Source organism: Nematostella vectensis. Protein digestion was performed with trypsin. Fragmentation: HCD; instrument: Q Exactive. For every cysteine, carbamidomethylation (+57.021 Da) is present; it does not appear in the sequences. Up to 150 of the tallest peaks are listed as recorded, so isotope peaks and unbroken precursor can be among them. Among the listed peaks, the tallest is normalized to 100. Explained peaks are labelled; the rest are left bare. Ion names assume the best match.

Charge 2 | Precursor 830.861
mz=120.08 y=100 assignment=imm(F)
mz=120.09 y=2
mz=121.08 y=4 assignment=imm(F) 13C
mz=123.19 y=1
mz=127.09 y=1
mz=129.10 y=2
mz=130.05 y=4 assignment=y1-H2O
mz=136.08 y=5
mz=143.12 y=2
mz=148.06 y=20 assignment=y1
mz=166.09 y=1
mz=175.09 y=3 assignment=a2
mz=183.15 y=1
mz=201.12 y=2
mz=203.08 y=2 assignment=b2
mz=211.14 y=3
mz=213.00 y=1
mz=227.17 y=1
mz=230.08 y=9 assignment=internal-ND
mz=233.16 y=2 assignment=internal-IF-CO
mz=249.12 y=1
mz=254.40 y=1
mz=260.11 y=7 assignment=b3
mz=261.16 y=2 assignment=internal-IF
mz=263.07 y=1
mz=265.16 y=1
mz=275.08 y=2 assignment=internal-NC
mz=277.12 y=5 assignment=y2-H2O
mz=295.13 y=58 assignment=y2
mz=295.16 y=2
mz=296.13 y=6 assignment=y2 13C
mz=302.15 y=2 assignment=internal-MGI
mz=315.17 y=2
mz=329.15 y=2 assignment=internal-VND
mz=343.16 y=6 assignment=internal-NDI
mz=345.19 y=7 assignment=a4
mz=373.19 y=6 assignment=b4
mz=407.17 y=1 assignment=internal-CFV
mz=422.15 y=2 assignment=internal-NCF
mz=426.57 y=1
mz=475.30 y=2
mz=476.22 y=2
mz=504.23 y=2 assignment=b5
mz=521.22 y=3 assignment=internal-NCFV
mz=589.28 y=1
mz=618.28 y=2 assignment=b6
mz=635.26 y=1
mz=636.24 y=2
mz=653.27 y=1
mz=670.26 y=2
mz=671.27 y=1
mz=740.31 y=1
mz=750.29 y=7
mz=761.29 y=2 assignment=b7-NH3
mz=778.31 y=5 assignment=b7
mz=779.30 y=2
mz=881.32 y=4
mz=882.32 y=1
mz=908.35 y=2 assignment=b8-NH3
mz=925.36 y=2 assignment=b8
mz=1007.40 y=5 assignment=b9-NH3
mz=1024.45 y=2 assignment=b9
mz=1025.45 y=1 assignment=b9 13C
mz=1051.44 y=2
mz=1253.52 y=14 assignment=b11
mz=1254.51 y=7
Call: AMGIMNCFVNDIFE, almost certain, 99%
Chemical formula: C72H109N17O22S3; Theoretical neutral mass: 1659.7095 Da; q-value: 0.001; Termini: one end was not made by the enzyme